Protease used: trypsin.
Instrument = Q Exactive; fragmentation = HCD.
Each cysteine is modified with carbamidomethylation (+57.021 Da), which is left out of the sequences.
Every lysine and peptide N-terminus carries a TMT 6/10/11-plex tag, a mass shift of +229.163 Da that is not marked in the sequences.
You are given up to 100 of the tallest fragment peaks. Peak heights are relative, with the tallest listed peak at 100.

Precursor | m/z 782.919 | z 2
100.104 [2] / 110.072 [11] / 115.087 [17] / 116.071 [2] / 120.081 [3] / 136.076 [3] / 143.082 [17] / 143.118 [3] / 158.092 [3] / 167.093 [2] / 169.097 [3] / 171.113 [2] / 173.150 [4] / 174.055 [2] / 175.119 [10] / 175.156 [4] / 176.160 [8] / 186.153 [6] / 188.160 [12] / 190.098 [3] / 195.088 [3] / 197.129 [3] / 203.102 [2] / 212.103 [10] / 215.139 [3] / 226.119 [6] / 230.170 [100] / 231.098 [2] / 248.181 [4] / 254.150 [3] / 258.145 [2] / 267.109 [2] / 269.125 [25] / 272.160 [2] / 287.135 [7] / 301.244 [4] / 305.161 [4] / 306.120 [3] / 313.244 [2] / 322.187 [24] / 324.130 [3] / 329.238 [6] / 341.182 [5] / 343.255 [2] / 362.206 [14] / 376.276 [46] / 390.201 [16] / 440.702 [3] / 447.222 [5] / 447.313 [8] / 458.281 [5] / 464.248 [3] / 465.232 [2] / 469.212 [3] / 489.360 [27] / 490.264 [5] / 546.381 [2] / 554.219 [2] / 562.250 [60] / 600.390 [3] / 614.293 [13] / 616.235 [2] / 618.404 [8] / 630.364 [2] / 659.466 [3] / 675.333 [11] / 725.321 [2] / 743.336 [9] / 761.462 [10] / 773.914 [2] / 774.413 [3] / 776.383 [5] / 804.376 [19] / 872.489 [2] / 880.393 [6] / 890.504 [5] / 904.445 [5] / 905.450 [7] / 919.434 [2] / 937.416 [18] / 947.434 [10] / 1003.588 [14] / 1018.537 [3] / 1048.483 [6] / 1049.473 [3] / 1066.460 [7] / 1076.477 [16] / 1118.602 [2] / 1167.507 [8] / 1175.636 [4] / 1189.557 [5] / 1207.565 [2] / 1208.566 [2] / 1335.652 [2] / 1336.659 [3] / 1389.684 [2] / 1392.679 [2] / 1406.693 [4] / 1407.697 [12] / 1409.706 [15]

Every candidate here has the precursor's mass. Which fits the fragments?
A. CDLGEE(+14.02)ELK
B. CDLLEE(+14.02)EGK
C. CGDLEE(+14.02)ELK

Answer: C (CGDLEE(+14.02)ELK).

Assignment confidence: probable
Peak annotations:
230.170  whole tag
562.250  b3
376.276  y1
489.360  y2
804.376  b5
1076.477  b7
390.201  b1
362.206  a1
1003.588  y6
675.333  b4
947.434  b6
761.462  y4
618.404  y3
1048.483  a7
890.504  y5
776.383  a5
447.222  b2
1189.557  b8
1175.636  y8
774.413  precursor-NH3++
600.390  y3-H2O
773.914  precursor-H2O++
919.434  a6
872.489  y5-H2O